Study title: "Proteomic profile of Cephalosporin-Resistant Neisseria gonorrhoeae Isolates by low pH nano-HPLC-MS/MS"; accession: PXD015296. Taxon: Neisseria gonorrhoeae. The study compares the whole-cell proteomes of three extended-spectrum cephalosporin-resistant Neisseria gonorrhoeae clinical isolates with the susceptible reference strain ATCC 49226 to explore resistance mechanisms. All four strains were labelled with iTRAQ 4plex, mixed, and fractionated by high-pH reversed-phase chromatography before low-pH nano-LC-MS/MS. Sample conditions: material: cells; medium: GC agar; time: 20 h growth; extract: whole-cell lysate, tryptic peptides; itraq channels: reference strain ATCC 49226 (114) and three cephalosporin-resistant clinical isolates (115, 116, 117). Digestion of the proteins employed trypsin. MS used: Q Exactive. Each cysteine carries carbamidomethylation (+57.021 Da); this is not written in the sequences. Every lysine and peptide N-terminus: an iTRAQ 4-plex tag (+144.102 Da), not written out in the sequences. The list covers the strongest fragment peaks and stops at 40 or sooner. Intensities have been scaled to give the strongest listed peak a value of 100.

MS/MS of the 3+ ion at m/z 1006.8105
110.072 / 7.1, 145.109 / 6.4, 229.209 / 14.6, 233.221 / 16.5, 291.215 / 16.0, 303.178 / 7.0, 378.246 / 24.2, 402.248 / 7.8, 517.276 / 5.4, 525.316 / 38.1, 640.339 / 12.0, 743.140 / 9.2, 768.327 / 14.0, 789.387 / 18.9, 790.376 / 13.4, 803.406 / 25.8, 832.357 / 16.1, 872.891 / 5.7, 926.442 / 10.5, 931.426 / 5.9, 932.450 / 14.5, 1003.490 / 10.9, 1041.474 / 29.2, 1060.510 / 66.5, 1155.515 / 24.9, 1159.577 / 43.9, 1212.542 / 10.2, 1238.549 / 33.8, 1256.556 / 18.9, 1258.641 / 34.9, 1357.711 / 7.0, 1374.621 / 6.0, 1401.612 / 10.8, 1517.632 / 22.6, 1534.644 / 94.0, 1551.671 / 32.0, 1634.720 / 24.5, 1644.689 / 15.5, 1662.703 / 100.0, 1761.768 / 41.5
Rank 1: GTVNSANHDNTYDQVVVGAEYDFSK
Confidence: probable
PTMs: only the fixed ones | Molecular formula: C125[13C]6H196N34[15N]2O46 | Monoisotopic mass: 3017.4246 Da | Precursor error: -5.0 ppm | Explained intensity: 42% | Cleavages seen: 13 of 24
Explained peaks: H immonium (110.072); tag ion (145.109); y1+ (291.215); b2+ (303.178); y2+ (378.246); b3+ (402.248); y3+ (525.316); y4+ (640.339); y5+ (803.406); y6+ (932.450); y7+ (1003.490); y8+ (1060.510); y9+ (1159.577); b11-NH3+ (1238.549); y10+ (1258.641); y11+ (1357.711); b12-NH3+ (1401.612); b14-NH3+ (1644.689)